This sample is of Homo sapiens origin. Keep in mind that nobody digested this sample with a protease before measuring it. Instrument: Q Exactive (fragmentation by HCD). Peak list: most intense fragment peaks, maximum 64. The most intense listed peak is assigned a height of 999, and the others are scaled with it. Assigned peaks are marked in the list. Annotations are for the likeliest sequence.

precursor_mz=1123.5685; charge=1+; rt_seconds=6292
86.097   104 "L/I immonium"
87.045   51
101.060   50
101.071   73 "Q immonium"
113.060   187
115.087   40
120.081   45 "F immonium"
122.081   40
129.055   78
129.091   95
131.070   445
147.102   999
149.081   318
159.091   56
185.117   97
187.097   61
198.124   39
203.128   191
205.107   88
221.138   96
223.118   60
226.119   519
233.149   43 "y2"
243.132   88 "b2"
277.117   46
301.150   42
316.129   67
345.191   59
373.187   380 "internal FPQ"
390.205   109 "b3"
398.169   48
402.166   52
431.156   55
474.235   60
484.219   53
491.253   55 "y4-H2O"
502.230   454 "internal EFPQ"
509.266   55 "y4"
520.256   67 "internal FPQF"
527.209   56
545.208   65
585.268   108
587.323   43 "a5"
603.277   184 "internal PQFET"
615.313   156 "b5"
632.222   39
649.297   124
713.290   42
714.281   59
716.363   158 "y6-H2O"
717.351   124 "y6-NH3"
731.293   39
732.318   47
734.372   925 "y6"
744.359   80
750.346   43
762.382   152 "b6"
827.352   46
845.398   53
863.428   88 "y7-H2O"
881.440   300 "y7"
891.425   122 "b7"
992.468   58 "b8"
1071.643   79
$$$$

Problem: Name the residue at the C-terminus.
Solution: L/I (leucine or isoleucine).

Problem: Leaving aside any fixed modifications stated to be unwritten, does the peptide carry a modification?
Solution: Nope.

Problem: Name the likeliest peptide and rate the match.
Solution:
1. LEFPQFETL [near certain]

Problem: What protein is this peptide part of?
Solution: F-box only protein 38 (FBXO38, Q6PIJ6), residues 345 to 353.

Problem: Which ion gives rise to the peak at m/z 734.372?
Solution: m/z 734.372 is labelled y6, which refers to the last 6 residues (PQFETL), charge 1+.

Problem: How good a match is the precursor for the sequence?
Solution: A theoretical m/z of 1123.5670 puts the error at +1.3 ppm.

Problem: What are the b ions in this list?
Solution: b2, b3, b5, b6, b7 and b8.